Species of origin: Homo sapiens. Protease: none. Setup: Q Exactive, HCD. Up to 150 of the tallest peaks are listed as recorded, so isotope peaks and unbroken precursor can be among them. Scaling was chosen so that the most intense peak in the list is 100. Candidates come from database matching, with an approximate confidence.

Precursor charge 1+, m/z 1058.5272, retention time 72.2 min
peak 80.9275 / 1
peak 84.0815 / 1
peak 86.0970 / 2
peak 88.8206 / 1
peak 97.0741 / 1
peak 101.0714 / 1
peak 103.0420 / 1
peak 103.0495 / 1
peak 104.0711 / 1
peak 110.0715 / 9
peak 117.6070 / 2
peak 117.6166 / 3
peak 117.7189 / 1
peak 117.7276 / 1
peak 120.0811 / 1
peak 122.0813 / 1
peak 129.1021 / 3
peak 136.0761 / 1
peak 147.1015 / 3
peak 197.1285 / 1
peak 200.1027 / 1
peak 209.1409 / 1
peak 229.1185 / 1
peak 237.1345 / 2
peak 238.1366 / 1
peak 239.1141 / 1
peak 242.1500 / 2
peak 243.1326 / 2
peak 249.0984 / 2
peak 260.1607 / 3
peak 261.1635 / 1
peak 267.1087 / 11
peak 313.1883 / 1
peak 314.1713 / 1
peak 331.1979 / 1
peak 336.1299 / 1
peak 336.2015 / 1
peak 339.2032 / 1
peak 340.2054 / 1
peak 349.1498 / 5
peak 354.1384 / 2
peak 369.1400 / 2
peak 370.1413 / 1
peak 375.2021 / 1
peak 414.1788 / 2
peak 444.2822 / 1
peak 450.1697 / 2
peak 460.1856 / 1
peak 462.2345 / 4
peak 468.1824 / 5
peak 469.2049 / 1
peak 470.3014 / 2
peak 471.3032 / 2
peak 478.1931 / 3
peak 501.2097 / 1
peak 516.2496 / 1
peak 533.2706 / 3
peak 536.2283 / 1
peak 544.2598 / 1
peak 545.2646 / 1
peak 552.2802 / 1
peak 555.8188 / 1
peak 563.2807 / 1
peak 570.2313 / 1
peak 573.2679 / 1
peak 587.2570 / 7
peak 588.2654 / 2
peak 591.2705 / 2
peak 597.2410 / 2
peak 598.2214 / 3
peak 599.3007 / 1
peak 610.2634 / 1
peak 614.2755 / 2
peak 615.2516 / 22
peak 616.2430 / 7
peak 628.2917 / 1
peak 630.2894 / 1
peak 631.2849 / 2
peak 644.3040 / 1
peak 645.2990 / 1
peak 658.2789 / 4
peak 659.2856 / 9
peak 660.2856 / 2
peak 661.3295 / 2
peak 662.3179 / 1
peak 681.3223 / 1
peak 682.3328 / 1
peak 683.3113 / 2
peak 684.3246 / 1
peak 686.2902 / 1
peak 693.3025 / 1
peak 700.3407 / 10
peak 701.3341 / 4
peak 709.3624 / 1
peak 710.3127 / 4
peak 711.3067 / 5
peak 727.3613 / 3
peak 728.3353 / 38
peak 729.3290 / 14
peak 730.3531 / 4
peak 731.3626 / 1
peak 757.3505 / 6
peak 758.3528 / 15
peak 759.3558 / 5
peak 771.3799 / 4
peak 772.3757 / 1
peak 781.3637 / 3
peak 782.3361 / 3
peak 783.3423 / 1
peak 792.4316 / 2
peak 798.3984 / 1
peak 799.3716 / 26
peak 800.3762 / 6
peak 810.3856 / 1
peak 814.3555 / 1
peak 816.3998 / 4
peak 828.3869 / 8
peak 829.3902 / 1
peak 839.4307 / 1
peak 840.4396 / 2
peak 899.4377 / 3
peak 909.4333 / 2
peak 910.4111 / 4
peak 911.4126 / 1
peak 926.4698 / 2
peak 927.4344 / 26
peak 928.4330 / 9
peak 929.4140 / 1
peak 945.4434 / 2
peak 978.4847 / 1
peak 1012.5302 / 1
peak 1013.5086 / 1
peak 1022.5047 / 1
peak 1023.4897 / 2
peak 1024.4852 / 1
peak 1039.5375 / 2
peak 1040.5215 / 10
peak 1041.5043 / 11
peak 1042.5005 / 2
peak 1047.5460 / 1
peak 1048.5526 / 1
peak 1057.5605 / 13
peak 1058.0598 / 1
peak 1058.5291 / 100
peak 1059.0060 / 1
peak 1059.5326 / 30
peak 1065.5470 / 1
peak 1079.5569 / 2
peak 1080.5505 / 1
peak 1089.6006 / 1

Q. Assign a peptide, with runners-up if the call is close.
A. HESNFIAQL [99%]

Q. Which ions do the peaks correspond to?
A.
- y2 +QL, 260.1607
- y3 +A, 331.1979
- y4 +I, 444.2822
- y7 +SNF, 792.4316
- b2 +HE, 267.1087
- b3 +S, 354.1384
- b4 +N, 468.1824
- b5 +F, 615.2516
- b6 +I, 728.3353
- b7 +A, 799.3716
- b8 +Q, 927.4344
- y2-18, 242.1500
- y3-18, 313.1883
- b4-18, 450.1697
- b5-18, 597.2410
- b5-17, 598.2214
- b6-17, 711.3067
- b7-18, 781.3637
- b8-17, 910.4111
- a2, 239.1141
- a5, 587.2570
- a6, 700.3407
- a7, 771.3799
- a8, 899.4377
- precursor-18, 1040.5215
- precursor-17, 1041.5043
- precursor, 1058.5291
- internal AQ, 200.1027
- internal SNF, 349.1498
- internal NFI, 375.2021
- internal SNFI, 462.2345
- internal ESNF, 478.1931
- imm(L/I), 86.0970
- imm(Q), 101.0714
- imm(H), 110.0715
- imm(F), 120.0811
- y2 M+1, 261.1635
- a5 M+1, 588.2654
- b7 M+1, 800.3762
- b8-17 M+1, 911.4126
- b8 M+1, 928.4330
- precursor-17 M+1, 1042.5005
- precursor M+1, 1059.5326

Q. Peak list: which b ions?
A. b2, b3, b4, b5, b6, b7 and b8.

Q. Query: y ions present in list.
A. y2, y3, y4 and y7.

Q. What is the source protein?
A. Midasin (MDN1, Q9NU22), residues 5076 to 5084.